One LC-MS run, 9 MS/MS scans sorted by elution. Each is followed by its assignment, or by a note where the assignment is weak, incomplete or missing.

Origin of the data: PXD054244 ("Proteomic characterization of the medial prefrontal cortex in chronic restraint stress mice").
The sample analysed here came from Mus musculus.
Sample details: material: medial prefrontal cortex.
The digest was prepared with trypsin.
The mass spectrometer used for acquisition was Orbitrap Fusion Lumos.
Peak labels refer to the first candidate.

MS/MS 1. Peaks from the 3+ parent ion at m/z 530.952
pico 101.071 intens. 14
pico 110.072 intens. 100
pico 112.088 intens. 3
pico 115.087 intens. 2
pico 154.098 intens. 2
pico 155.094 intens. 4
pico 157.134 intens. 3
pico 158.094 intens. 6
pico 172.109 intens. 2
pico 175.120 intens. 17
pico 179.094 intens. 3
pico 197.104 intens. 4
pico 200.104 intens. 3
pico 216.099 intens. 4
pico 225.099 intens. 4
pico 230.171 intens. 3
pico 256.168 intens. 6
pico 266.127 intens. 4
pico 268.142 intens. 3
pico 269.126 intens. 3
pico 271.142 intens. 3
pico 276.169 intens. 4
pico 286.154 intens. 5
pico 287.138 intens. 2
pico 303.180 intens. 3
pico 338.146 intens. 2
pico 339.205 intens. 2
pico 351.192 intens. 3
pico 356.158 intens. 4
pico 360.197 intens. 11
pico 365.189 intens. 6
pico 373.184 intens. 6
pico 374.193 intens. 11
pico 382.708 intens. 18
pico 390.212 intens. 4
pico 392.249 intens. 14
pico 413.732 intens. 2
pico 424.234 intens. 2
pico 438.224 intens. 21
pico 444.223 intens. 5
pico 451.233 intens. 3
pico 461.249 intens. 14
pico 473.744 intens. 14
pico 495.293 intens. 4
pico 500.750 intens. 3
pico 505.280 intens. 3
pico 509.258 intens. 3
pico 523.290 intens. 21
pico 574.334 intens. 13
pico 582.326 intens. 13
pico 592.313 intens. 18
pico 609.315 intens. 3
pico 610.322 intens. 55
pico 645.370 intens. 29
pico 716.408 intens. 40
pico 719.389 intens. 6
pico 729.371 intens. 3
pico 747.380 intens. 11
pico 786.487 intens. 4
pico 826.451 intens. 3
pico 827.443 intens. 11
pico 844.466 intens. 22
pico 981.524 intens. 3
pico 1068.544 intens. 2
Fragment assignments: 101.071 is Imm-Q; 110.072 is Imm-H; 112.088 is Imm-R-NH3; 158.094 is y1-NH3; 172.109 is QA-CO internal; 175.120 is y1; 197.104 is SH-CO internal; 200.104 is QA internal; 216.099 is SQ internal; 225.099 is SH internal; 256.168 is AAI internal; 266.127 is HQ internal; 269.126 is ASQ-H2O internal; 271.142 is QAA internal; 286.154 is y2-NH3; 287.138 is ASQ internal; 303.180 is y2; 365.189 is b4-H2O^2; 373.184 is y3-NH3; 374.193 is b4^2; 390.212 is y3; 392.249 is b1; 413.732 is y8-H2O^2; 438.224 is b5^2; 444.223 is y4-NH3; 461.249 is y4; 473.744 is b6^2; 495.293 is a2; 500.750 is b7-NH3^2; 505.280 is b2-H2O; 509.258 is b7^2; 523.290 is b2; 574.334 is y5; 582.326 is a3; 592.313 is b3-H2O; 610.322 is b3; 645.370 is y6; 716.408 is y7; 719.389 is a4; 729.371 is b4-H2O; 747.380 is b4; 826.451 is y8-H2O; 827.443 is y8-NH3; 844.466 is y8; 981.524 is y9
Candidates, best first:
1) [TMTpro]-SMSHQAAIASQR (0.99)

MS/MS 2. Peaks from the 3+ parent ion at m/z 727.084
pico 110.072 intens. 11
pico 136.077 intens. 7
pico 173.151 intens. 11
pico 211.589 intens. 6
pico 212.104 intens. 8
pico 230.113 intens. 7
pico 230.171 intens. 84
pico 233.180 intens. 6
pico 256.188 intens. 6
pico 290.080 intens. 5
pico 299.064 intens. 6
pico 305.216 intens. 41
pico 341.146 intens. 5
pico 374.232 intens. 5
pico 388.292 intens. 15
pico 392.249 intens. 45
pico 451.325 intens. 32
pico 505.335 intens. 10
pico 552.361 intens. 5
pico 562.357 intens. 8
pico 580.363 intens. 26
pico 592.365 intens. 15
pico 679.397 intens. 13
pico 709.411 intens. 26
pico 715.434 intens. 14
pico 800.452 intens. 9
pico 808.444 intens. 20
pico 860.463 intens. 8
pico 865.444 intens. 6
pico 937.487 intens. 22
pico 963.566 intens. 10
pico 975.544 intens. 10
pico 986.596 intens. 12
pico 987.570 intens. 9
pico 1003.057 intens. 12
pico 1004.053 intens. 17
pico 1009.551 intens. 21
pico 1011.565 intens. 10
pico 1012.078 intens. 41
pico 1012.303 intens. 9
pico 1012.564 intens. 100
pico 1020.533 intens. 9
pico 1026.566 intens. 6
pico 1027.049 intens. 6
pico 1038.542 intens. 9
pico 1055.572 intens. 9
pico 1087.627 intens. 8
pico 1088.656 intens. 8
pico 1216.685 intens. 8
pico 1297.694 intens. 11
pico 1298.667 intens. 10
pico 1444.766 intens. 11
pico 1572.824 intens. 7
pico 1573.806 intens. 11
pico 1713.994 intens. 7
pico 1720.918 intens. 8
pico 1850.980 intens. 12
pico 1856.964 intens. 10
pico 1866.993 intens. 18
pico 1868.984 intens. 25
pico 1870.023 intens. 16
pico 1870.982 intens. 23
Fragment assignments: 305.216 is intact tag; 392.249 is b1; 451.325 is y1; 505.335 is b2; 562.357 is y2-H2O; 580.363 is y2; 592.365 is b3; 679.397 is b4; 709.411 is y3; 800.452 is b9^2; 808.444 is b5; 937.487 is b6; 1020.533 is b7-H2O; 1038.542 is b7
Candidates, best first:
1) [TMTpro]-SLSSEETK[TMTpro]EEK[TMTpro] (0.99)

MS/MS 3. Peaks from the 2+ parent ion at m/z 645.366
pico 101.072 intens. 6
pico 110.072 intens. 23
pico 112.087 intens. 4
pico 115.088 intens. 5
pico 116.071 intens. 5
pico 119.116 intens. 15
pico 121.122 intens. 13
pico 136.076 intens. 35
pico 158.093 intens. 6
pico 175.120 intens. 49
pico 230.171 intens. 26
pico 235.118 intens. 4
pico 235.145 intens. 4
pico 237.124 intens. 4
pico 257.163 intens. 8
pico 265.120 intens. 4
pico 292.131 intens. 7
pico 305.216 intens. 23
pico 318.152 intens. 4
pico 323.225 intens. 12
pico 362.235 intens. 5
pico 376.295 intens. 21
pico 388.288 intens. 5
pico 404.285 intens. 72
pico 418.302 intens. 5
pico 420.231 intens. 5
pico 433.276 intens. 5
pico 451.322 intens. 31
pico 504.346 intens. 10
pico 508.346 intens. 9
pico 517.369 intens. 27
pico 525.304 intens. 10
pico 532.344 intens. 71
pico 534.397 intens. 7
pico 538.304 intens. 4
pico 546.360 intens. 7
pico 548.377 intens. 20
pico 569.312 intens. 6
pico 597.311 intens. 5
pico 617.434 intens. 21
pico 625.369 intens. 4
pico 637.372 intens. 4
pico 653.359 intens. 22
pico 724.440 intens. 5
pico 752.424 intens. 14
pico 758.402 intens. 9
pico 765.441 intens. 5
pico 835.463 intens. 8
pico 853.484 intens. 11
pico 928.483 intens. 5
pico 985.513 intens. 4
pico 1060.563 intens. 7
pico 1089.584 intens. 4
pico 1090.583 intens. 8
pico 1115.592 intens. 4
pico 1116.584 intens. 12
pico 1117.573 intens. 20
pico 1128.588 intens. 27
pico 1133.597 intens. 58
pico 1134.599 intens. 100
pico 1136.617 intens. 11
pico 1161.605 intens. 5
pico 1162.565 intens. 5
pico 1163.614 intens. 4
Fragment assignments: 101.072 is Imm-Q; 112.087 is Imm-R-NH3; 136.076 is Imm-Y; 158.093 is y1-NH3; 175.120 is y1; 257.163 is y2-NH3; 305.216 is intact tag; 362.235 is b1; 420.231 is y3-NH3; 525.304 is b2; 538.304 is y4; 625.369 is a3; 637.372 is y5; 653.359 is b3; 752.424 is b4; 835.463 is b5-H2O; 853.484 is b5; 928.483 is y7; 1115.592 is b7
Candidates, best first:
1) [TMTpro]-GYQVTYVR (0.99)

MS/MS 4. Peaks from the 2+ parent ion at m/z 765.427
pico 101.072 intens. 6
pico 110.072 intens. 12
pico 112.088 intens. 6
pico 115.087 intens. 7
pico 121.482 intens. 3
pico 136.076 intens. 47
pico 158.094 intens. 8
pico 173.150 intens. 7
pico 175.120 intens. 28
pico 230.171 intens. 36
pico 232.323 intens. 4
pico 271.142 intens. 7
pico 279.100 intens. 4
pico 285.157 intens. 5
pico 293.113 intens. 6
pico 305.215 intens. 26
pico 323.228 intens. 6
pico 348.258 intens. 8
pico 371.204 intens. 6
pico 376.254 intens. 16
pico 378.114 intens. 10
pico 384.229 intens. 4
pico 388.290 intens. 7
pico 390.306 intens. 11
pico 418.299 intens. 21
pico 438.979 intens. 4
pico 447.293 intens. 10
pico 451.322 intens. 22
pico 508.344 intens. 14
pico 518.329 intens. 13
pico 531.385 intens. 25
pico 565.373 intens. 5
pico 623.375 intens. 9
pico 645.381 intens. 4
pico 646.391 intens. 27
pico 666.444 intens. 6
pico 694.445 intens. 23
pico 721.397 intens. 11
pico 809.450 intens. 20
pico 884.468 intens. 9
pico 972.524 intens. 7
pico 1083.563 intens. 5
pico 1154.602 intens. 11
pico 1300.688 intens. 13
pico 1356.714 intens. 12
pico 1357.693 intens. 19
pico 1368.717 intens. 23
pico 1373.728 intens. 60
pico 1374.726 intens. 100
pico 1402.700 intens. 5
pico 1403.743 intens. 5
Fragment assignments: 101.072 is Imm-Q; 112.088 is Imm-R-NH3; 136.076 is Imm-Y; 158.094 is y1-NH3; 175.120 is y1; 271.142 is AAQ internal; 285.157 is LGN internal; 305.215 is intact tag; 348.258 is a1; 371.204 is y3-NH3; 376.254 is b1; 384.229 is LGNV internal; 447.293 is b2; 518.329 is b3; 646.391 is b4; 721.397 is y6; 809.450 is b5; 884.468 is y7; 972.524 is b6; 1083.563 is y9; 1154.602 is y10
Candidates, best first:
1) [TMTpro]-AAAQYYLGNVR (0.99)

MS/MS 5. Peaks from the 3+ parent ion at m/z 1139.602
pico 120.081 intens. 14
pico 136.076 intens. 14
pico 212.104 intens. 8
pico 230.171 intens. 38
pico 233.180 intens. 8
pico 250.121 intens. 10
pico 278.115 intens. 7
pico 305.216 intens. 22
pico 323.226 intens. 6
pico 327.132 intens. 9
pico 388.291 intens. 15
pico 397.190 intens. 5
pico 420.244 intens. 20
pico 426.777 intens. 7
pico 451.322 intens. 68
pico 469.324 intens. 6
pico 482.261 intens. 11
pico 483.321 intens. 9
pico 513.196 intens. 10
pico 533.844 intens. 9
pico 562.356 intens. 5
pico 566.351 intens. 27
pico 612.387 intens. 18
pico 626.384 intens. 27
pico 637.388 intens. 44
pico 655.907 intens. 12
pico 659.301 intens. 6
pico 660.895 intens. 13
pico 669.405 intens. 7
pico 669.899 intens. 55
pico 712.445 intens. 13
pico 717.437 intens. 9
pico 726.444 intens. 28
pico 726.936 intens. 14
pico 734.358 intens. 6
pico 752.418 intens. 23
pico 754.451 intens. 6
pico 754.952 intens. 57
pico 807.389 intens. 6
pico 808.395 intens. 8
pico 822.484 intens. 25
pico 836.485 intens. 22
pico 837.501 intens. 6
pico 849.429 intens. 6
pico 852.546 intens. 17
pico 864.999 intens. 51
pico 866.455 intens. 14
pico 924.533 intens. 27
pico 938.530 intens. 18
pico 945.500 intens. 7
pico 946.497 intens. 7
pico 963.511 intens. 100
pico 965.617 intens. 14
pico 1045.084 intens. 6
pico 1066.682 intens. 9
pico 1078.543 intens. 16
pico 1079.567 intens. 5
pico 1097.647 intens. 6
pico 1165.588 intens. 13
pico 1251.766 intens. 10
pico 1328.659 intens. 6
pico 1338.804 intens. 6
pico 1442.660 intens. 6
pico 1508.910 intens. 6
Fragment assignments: 120.081 is Imm-F; 136.076 is Imm-Y; 212.104 is PN internal; 250.121 is NY-CO internal; 278.115 is NY internal; 305.216 is intact tag; 327.132 is DPN internal; 420.244 is b1; 426.777 is b2^2; 451.322 is y1; 482.261 is y6^2; 483.321 is b3^2; 513.196 is PNDAD internal; 533.844 is b4^2; 562.356 is b5^2; 566.351 is y2; 626.384 is b6^2; 637.388 is y3; 660.895 is b7-H2O^2; 669.899 is b7^2; 717.437 is b8-H2O^2; 726.444 is b8^2; 752.418 is y4; 754.952 is b9^2; 836.485 is b10^2; 849.429 is y5-NH3; 852.546 is b2; 864.999 is b11^2; 866.455 is y5; 938.530 is b12^2; 945.500 is y6-H2O; 946.497 is y6-NH3; 963.511 is y6; 1045.084 is b14^2; 1066.682 is b4; 1078.543 is y7; 1165.588 is y8; 1251.766 is b6; 1338.804 is b7; 1442.660 is y10; 1508.910 is b9
Candidates, best first:
1) [TMTpro]-DK[TMTpro]ITGQSLGYGFVNYSDPNDADK[TMTpro] (0.99)

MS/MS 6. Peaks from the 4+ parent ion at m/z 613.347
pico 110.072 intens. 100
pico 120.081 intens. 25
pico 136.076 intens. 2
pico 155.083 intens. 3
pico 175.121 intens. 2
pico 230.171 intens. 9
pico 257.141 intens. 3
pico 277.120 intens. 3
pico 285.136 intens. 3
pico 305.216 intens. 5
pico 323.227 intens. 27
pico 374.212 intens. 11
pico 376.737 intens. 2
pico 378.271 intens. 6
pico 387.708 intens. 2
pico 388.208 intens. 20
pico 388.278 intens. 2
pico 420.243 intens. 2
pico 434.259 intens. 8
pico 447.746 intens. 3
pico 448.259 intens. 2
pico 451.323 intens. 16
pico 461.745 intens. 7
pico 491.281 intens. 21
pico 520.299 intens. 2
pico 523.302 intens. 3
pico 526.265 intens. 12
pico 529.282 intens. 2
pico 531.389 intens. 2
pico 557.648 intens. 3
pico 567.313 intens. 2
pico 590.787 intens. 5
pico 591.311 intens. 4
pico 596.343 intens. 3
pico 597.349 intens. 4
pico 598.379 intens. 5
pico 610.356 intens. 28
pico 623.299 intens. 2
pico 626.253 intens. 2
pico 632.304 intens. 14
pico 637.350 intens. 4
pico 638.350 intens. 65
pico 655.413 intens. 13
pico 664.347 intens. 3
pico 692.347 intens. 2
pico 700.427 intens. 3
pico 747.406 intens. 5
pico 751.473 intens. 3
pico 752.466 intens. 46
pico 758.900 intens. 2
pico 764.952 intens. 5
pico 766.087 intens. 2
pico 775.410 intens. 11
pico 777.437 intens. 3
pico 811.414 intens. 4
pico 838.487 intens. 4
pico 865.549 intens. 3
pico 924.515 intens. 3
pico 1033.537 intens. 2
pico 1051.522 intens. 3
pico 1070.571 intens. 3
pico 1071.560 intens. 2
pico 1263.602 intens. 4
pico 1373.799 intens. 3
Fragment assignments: 120.081 is Imm-F; 175.121 is y1; 305.216 is intact tag; 388.208 is y6^2; 461.745 is y7^2; 526.265 is y8^2; 775.410 is y6; 1051.522 is y8
Candidates, best first:
1) [TMTpro]-ALLFGVFVFTEFLDPFQR (0.45)

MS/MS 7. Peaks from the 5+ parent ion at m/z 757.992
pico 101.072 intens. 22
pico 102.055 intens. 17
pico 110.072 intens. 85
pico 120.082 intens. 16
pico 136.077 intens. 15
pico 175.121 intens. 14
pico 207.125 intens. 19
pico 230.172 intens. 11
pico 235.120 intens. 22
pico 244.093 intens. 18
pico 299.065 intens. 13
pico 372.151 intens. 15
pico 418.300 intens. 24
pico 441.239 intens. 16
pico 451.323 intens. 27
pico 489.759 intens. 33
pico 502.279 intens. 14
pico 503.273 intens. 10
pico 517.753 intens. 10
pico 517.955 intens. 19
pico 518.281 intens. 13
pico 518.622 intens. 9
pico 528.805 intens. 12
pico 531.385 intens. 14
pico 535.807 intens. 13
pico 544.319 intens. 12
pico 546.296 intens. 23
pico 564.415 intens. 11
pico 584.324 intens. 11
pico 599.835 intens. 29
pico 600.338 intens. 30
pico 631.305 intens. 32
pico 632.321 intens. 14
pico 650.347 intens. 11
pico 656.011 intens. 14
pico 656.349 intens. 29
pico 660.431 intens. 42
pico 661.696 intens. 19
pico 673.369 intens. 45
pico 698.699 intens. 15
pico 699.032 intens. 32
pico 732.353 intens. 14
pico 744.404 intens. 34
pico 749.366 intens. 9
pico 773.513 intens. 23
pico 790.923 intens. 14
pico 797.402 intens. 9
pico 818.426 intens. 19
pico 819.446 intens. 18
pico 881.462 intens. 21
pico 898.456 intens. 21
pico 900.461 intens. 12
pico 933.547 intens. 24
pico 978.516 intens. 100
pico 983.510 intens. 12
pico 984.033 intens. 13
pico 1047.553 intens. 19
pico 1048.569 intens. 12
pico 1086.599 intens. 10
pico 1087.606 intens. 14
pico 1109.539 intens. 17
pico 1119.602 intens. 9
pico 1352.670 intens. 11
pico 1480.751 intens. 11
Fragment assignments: 101.072 is Imm-Q; 102.055 is Imm-E; 110.072 is Imm-H; 120.082 is Imm-F; 175.121 is y1; 207.125 is PH-CO internal; 235.120 is PH internal; 244.093 is DQ internal; 372.151 is QNE internal; 418.300 is b1; 441.239 is y7^2; 489.759 is y8^2; 502.279 is y4; 531.385 is b2; 535.807 is b6^2; 546.296 is b11^3; 599.835 is b7^2; 600.338 is b7^2+i; 631.305 is y5; 656.011 is b14^3; 656.349 is b14^3+i; 660.431 is b3; 673.369 is b8^2; 698.699 is b15^3; 699.032 is b15^3+i; 732.353 is y12-NH3^2; 744.404 is y6; 773.513 is b4; 797.402 is y13^2; 881.462 is y7; 933.547 is b5; 978.516 is y8; 983.510 is b14^2; 1047.553 is b15^2; 1109.539 is y9
Candidates, best first:
1) [TMTpro]-IIELC[Carbamidomethyl]HQFPHGITDQVIQNEMPHIEAQQR (0.99)

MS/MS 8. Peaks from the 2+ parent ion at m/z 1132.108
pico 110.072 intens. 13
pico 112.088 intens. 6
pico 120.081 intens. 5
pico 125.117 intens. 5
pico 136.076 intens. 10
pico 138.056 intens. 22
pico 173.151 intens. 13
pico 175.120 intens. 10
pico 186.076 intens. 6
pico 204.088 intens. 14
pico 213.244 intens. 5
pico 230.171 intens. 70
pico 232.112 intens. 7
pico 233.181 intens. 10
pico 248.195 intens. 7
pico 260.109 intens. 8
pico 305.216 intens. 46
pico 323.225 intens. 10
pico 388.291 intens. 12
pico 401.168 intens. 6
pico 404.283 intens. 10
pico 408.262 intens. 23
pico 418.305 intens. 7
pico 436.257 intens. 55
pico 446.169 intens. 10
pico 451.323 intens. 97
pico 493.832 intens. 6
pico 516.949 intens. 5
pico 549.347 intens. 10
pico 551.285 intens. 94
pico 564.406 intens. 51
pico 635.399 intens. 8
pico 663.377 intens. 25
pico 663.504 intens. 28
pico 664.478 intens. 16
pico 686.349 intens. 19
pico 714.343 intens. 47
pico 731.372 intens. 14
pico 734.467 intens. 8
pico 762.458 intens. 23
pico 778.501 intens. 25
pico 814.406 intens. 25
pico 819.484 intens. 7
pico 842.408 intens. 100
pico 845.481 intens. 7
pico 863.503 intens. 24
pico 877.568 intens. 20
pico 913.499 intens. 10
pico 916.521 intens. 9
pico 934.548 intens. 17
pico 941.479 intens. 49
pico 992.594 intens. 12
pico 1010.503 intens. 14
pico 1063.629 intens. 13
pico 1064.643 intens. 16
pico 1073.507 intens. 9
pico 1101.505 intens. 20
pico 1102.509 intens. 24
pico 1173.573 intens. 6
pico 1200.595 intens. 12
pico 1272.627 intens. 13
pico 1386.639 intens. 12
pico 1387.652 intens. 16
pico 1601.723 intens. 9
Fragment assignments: 136.076 is Imm-Y; 232.112 is VC[Carbamidomethyl]-CO internal; 260.109 is VC[Carbamidomethyl] internal; 305.216 is intact tag; 401.168 is ADVD internal; 408.262 is a1; 436.257 is b1; 446.169 is C[Carbamidomethyl]VAD internal; 451.323 is y1; 551.285 is b2; 564.406 is y2; 686.349 is a3; 714.343 is b3; 778.501 is y4; 814.406 is a4; 842.408 is b4; 877.568 is y5; 941.479 is b5; 992.594 is y6; 1063.629 is y7; 1073.507 is a6; 1101.505 is b6; 1102.509 is b6+i; 1200.595 is b7; 1386.639 is b9; 1387.652 is b9+i
Candidates, best first:
1) [TMTpro]-MDYQVC[Carbamidomethyl]VADVDVLK[TMTpro] (0.99)

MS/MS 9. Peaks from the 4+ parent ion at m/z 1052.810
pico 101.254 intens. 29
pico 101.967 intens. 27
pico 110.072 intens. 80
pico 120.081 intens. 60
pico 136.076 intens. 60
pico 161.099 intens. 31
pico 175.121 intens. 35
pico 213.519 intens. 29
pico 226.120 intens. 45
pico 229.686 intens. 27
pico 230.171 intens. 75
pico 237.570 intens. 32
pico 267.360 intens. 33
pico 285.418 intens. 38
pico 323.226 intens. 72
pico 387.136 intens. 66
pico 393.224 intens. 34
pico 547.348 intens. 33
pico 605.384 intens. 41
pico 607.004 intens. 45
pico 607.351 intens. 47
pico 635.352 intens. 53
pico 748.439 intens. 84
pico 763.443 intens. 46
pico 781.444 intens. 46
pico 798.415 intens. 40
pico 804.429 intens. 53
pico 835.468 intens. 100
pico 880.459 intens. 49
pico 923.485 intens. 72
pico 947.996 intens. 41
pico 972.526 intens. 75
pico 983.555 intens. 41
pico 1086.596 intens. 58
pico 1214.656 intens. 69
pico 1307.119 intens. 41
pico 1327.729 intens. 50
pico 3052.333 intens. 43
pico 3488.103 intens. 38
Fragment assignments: 110.072 is Imm-H; 120.081 is Imm-F; 175.121 is y1; 393.224 is y3; 605.384 is y5; 607.004 is b11^3; 607.351 is a3; 635.352 is b3; 748.439 is b4; 804.429 is b16^3; 835.468 is y7; 880.459 is b18^3; 923.485 is b19^3; 972.526 is y8; 983.555 is b12^2; 1086.596 is y9; 1214.656 is y10; 1327.729 is y11
Candidates, best first:
1) [TMTpro]-AC[Carbamidomethyl]VIHGTDLK[TMTpro]DFTSEQIDEILQNHTEIVFAR (0.90)